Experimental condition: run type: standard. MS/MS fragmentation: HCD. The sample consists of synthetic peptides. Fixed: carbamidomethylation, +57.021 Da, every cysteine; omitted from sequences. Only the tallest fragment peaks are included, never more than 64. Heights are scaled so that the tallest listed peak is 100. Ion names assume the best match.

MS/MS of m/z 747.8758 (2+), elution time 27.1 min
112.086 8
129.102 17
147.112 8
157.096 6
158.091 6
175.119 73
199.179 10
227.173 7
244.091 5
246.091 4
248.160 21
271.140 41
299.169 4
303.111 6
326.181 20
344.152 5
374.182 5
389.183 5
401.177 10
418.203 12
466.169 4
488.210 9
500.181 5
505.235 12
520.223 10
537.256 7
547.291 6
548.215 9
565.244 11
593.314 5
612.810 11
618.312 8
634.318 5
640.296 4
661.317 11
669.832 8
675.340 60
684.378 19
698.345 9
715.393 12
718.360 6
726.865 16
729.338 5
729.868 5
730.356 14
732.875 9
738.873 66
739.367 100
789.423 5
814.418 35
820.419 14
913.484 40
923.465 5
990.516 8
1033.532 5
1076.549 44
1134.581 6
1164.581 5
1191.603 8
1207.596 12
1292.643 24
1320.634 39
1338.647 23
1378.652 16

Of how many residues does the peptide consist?
Peptide length = 14 residues.

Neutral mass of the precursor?
(m/z − 1.00728) × 2 = 1493.737 Da.

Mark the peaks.
112.09  R-17 immonium
129.10  a2
157.10  b2
158.09  y1-17
175.12  y1
244.09  internal GGE
246.09  internal NM
271.14  b3
303.11  internal GNM
344.15  y3-17
401.18  y4-17
418.20  y4
488.21  y5-17
505.24  y5
547.29  y10(2+)
548.22  b5-17
565.24  b5
612.81  y11(2+)
661.32  y12-17(2+)
669.83  y12(2+)
675.34  y7
698.35  y13(2+)
738.87  prec-18(2+)
739.37  prec-17(2+)
814.42  y8-17
820.42  b7
913.48  y9-17
990.52  b9
1076.55  y10-17
1134.58  b11
1191.60  b12
1207.60  y11-17
1292.64  a13
1320.63  b13
1338.65  y12
1378.65  y13-17

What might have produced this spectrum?
VGNMYVRGLSGGER 99%

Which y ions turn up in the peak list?
y1, y4, y5, y7, y10, y11, y12 and y13.

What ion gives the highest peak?
At m/z 739.367: prec-17(2+), corresponding to the whole peptide after loss of ammonia.

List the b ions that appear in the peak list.
b2, b3, b5, b7, b9, b11, b12 and b13.